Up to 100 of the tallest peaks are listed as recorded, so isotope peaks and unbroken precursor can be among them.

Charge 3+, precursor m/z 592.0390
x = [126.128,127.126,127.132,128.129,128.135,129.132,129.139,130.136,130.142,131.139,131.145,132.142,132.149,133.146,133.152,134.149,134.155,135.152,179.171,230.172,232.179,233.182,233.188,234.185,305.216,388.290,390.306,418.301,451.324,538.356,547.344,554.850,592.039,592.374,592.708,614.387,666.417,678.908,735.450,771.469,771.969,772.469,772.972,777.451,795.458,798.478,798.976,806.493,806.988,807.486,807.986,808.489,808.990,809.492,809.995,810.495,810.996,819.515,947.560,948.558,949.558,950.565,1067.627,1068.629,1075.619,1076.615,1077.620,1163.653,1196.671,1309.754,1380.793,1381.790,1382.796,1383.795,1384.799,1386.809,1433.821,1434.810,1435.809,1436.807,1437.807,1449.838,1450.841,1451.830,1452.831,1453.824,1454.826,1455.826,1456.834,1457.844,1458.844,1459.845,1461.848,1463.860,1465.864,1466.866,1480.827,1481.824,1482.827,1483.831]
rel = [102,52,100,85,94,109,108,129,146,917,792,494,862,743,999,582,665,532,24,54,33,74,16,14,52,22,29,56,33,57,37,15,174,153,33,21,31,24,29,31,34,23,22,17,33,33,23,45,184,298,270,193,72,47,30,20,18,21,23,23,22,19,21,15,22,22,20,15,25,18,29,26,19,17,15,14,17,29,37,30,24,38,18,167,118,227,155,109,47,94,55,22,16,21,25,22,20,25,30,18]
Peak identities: 451.324 -> y1, 538.356 -> y2, 666.417 -> y3, 795.458 -> y4, 614.387 -> y5^2+, 678.908 -> y6^2+, 418.301 -> b1, 547.344 -> b2, 554.850 -> b4^2+, 777.451 -> y4-H2O, 390.306 -> a1, 592.039 -> precursor^3+, 305.216 -> tag ion, 126.128 -> tag reporter, 127.126 -> tag reporter, 127.132 -> tag reporter, 128.129 -> tag reporter, 128.135 -> tag reporter, 129.132 -> tag reporter, 129.139 -> tag reporter, 130.136 -> tag reporter, 130.142 -> tag reporter, 131.139 -> tag reporter, 131.145 -> tag reporter, 132.142 -> tag reporter, 132.149 -> tag reporter, 133.146 -> tag reporter, 133.152 -> tag reporter, 134.149 -> tag reporter, 134.155 -> tag reporter, 135.152 -> tag reporter, 592.374 -> precursor^3+ M+1, 592.708 -> precursor^3+ M+2
Suggested sequence: [TMTpro]-IEK[TMTpro]EQSK[TMTpro] - strong
Molecular formula: C60[13C]21H139N13[15N]6O23
Monoisotopic mass: 1773.0818 Da
Precursor mass error: +7.5 ppm
Share of listed intensity explained: 71%
Bonds covered: 6 of 6
Order not shown by the fragments: none

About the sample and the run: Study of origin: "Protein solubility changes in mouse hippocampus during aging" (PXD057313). The analysed material came from Mus musculus. Experimental condition: run type: fraction series; material: hippocampus; fraction: 1. The enzyme used for digestion was trypsin. Mass spectrometer Orbitrap Exploris 480, fragmentation HCD.